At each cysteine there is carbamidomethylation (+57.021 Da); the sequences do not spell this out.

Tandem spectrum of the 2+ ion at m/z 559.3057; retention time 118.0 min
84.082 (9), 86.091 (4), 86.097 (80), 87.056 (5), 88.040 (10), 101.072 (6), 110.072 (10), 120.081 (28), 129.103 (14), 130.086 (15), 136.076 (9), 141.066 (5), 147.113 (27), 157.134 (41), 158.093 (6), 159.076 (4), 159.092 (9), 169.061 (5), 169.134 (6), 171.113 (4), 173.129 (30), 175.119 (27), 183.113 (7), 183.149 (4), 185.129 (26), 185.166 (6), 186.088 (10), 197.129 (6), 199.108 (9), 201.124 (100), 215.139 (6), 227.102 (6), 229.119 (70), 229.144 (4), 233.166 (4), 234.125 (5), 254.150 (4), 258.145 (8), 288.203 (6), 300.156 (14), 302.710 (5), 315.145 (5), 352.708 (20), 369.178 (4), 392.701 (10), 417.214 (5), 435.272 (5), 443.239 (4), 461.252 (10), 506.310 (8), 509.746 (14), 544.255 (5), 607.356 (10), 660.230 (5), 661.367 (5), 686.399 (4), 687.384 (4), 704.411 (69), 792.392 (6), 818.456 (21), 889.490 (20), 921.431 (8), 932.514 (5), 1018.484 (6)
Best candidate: DLANPTAFIR
Confidence in the match: 65%
Lower-ranked matches: DIANPTAFIR, probability 35%
Assignments for the leading candidate: 175.119 y1 | 288.203 y2 | 435.272 y3 | 506.310 y4 | 607.356 y5 | 704.411 y6 | 352.708 y6 2+ | 818.456 y7 | 889.490 y8 | 229.119 b2 | 300.156 b3 | 158.093 y1-NH3 | 686.399 y6-H2O | 687.384 y6-NH3 | 88.040 a1 | 201.124 a2 | 157.134 LA-CO internal | 171.113 PT-CO internal | 185.129 LA internal | 186.088 AN internal | 199.108 PT internal | 417.214 PTAF internal | 86.097 Imm-L/I | 87.056 Imm-N | 120.081 Imm-F

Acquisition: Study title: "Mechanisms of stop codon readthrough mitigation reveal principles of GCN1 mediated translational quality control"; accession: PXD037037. The study's record names Caenorhabditis elegans and Homo sapiens. The protease used was trypsin. For these measurements the instrument was Q Exactive HF and fragmentation was done by HCD.